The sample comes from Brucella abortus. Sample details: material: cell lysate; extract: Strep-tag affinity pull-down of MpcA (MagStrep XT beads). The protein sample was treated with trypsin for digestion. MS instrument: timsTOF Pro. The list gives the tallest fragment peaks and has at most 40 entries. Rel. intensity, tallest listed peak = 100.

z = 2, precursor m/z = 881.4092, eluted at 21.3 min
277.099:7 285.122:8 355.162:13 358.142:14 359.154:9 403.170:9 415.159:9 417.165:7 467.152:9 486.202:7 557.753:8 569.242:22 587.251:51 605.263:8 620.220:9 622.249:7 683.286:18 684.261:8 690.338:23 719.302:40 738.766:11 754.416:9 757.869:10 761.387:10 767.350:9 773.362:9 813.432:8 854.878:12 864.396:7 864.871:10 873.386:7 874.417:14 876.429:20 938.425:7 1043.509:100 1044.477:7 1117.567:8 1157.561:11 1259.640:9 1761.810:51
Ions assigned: 358.142: b3-H2O | 415.159: b4-H2O | 486.202: b5-H2O | 587.251: b6-H2O | 605.263: b6 | 690.338: y6 | 719.302: b7 | 761.387: y7 | 767.350: y15(2+) | 1043.509: y10 | 1157.561: y11 | 1761.810: p
Ranked matches:
1) EVM(ox)GATNPANADEGTIR - 0.90
Molecular formula: C70H116N22O29S; Monoisotopic mass: 1760.7999 Da; Error: +2.2 ppm; Intensity explained: 54%; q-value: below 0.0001; Protein match: Nucleoside diphosphate kinase (ndk, Q57E46); Location: 88-104; Residues the ladder does not order: E1-V2, M3-T6, P8-N10, D12-R17